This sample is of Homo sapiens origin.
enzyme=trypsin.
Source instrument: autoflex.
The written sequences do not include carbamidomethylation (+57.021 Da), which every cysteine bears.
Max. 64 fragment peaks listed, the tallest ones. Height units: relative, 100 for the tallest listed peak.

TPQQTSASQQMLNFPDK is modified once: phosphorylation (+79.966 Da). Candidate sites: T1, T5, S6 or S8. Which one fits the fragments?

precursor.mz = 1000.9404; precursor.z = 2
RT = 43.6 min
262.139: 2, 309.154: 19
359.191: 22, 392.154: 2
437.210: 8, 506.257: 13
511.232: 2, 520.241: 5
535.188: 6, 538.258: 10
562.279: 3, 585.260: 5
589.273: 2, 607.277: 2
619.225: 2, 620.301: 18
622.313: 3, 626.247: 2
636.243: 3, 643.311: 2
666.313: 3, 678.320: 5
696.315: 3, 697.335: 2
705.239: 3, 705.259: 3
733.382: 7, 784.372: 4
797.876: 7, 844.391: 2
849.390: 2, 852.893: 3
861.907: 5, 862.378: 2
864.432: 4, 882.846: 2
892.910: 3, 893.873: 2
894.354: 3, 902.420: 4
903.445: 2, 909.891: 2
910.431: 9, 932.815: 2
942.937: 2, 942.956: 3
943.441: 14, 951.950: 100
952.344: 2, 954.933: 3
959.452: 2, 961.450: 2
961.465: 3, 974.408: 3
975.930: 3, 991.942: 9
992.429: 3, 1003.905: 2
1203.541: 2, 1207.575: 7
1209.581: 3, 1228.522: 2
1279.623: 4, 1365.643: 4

T[+79.9663]PQQTSASQQMLNFPDK, modified at T1. ion(s): b4 at 535.188, y14^2 at 797.876 and y16^2 at 910.431 | fits: T1 | does not fit: T5. The evidence from b4 at 535.188, y14^2 at 797.876 and y16^2 at 910.431 fits T1 and not S6. Evidence: y14^2 at 797.876, y16^2 at 910.431 and y10 at 1207.575. Fits T1. Does not fit S8.

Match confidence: very high
Annotated peaks: 262.139 = y2; 359.191 = y3; 506.257 = y4; 620.301 = y5; 733.382 = y6; 864.432 = y7; 1207.575 = y10; 1365.643 = y12; 797.876 = y14^2; 861.907 = y15^2; 910.431 = y16^2; 535.188 = b4; 636.243 = b5; 852.893 = y15-18^2; 309.154 = b3-98; 437.210 = b4-98; 538.258 = b5-98; 705.259 = b6-18; 951.950 = parent-98^2; 991.942 = parent-18^2; 992.429 = parent-17^2